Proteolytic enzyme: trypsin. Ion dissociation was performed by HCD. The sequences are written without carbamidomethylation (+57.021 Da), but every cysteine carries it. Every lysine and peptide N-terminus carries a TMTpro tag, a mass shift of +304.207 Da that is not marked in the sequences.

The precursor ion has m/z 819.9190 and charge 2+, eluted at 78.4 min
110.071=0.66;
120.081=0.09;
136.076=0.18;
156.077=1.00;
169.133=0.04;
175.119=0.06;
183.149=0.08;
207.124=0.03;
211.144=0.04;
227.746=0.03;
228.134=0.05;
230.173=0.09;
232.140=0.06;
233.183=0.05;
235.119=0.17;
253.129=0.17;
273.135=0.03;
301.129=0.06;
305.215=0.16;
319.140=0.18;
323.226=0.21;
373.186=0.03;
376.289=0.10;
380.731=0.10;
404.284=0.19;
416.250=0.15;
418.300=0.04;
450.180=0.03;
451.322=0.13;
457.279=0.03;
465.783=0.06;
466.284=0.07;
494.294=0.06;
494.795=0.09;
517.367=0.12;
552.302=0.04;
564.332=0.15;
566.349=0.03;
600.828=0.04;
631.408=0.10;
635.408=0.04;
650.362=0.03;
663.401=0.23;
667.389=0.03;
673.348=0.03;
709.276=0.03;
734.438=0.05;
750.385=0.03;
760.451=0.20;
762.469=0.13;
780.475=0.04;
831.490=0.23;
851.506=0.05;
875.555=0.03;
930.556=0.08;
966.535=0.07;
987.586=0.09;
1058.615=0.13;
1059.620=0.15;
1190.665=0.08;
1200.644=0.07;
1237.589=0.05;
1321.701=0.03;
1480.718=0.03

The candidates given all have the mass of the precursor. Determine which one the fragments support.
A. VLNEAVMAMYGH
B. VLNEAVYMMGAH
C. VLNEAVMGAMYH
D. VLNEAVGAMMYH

Answer: D
Matched b and y ion counts: 8 for A, 8 for B, 10 for C and 12 for D.

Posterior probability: 99%
Peak identities:
ion	m/z
immonium H	110.071
immonium Y	136.076
y1+	156.077
internal LN	228.134
y2-H2O+	301.129
intact tag	305.215
y2+	319.140
a1+	376.289
b1+	404.284
y3+	450.180
b2+	517.367
b3+	631.408
y6+	709.276
b4+	760.451
b5+	831.490
b6+	930.556
b7+	987.586
b8+	1058.615
b8+ iso1	1059.620